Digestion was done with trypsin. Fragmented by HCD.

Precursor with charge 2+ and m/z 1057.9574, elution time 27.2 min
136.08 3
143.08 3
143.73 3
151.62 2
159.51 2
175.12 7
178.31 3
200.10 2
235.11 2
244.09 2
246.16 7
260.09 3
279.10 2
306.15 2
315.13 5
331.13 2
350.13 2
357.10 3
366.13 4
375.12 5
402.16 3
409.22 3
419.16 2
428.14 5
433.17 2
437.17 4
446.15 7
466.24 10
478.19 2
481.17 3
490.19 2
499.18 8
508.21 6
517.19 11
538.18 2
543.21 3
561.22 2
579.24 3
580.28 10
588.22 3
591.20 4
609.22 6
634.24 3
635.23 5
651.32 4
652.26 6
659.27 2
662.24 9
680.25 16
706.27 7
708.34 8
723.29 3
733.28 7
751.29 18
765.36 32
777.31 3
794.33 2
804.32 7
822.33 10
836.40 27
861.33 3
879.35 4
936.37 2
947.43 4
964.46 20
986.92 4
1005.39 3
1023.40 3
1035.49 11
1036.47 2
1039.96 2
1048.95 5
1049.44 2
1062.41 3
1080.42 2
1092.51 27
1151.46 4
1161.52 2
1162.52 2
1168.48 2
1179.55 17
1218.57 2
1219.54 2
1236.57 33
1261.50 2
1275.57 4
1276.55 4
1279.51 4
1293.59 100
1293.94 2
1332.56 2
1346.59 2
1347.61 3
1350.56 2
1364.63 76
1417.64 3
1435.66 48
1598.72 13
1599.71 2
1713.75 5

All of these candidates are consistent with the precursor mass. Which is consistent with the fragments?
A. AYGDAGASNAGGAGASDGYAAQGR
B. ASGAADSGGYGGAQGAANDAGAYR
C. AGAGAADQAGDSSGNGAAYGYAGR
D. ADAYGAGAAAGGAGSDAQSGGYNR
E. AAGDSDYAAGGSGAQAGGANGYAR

E, AAGDSDYAAGGSGAQAGGANGYAR. Series b and y, matched ions: 3 for A, 3 for B, 3 for C, 2 for D and 35 for E.

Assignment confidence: high
Annotated peaks: y1+ (175.12); y2+ (246.16); y3+ (409.22); y4+ (466.24); y5+ (580.28); y6+ (651.32); y7+ (708.34); y8+ (765.36); y9+ (836.40); y10+ (964.46); y11+ (1035.49); y12+ (1092.51); y13+ (1179.55); y14+ (1236.57); y15+ (1293.59); y16+ (1364.63); y17+ (1435.66); y18+ (1598.72); y19+ (1713.75); y22++ (986.92); b2+ (143.08); b3+ (200.10); b4+ (315.13); b5+ (402.16); b6+ (517.19); b7+ (680.25); b8+ (751.29); b9+ (822.33); b10+ (879.35); b11+ (936.37); b12+ (1023.40); b13+ (1080.42); b14+ (1151.46); b15+ (1279.51); b16+ (1350.56); y10-NH3+ (947.43); y13-NH3+ (1162.52); y14-H2O+ (1218.57); y14-NH3+ (1219.54); y15-H2O+ (1275.57); y15-NH3+ (1276.55); y16-NH3+ (1347.61); y17-H2O+ (1417.64); b6-H2O+ (499.18); b7-H2O+ (662.24); b8-H2O+ (733.28); b9-H2O+ (804.32); b10-H2O+ (861.33); b12-H2O+ (1005.39); b13-H2O+ (1062.41); b15-H2O+ (1261.50); a7+ (652.26); a8+ (723.29); a9+ (794.33); parent-H2O++ (1048.95); parent-NH3++ (1049.44); int YA (235.11); int AGD (244.09); int GDS (260.09); int DY (279.10); int YAA (306.15); int AGDS (331.13); int DYA (350.13); int SDY (366.13); int GDSD (375.12); int SDYA (437.17); imm Y (136.08)